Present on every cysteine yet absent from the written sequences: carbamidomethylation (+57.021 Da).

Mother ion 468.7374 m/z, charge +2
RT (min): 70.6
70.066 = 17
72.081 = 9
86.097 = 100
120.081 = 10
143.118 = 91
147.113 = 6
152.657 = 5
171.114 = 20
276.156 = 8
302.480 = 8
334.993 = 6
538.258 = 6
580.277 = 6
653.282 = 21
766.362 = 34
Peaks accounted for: 86.097 (imm. L/I), 120.081 (imm. F), 143.118 (a_2), 147.113 (y_1), 171.114 (b_2), 276.156 (y_2), 538.258 (y_4), 653.282 (y_5), 766.362 (y_6)
Candidate peptides:
- GLLDDFEK: secure
Calculated monoisotopic mass: 935.4600 Da
Precursor error: +0.3 ppm
Share of listed intensity explained: 85%
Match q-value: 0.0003
Stretches of unproven order: G1-L2, D5-F6

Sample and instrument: Taxonomy: Microbacterium sp. Conditions of this sample: strain: HG3. The proteins were cleaved with trypsin. The experiment used Q Exactive HF as its mass spectrometer.